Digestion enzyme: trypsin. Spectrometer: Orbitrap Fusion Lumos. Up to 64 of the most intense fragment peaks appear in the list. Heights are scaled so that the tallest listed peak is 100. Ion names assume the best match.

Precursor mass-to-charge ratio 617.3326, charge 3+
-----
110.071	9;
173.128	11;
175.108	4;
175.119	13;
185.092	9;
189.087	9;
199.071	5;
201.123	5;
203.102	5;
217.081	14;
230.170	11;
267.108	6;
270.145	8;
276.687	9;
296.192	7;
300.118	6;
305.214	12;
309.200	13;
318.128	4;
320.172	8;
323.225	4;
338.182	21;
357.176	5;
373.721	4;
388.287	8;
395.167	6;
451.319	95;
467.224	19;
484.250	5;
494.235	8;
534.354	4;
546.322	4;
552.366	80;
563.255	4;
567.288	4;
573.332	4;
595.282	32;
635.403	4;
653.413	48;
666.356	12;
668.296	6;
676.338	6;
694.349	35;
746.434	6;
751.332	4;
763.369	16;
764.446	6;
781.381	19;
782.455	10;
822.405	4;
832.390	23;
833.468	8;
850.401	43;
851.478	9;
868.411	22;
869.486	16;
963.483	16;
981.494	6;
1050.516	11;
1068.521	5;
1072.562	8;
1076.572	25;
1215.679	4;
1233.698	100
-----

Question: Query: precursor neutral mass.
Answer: 1848.976 Da, found by subtracting 1.00728 from the m/z and multiplying the difference by 3.

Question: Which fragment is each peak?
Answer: 451.32 is y1+, 552.37 is y2+, 276.69 is y2++, 653.41 is y3+, 782.46 is y4+, 869.49 is y5+, 201.12 is b2+, 338.18 is b3+, 467.22 is b4+, 595.28 is b5+, 694.35 is b6+, 781.38 is b7+, 868.41 is b8+, 981.49 is b9+, 1068.52 is b10+, 534.35 is y2-H2O+, 635.40 is y3-H2O+, 764.45 is y4-H2O+, 851.48 is y5-H2O+, 320.17 is b3-H2O+, 676.34 is b6-H2O+, 763.37 is b7-H2O+, 850.40 is b8-H2O+, 963.48 is b9-H2O+, 1050.52 is b10-H2O+, 173.13 is a2+, 567.29 is a5+, 666.36 is a6+, 175.11 is int(TT-CO), 185.09 is int(TT-H2O), 189.09 is int(SE-CO), 199.07 is int(SE-H2O), 203.10 is int(TT), 217.08 is int(SE), 267.11 is int(HE), 300.12 is int(SET-H2O), 318.13 is int(SET), 357.18 is int(EQV), 395.17 is int(HEQ), 494.24 is int(HEQV), 110.07 is imm. H, 305.21 is intact tag

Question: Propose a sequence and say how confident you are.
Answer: SIHEQVSSISETTK(tmtpro)
How sure: firm
Not ruled out: none close

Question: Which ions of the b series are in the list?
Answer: b2, b3, b4, b5, b6, b7, b8, b9 and b10.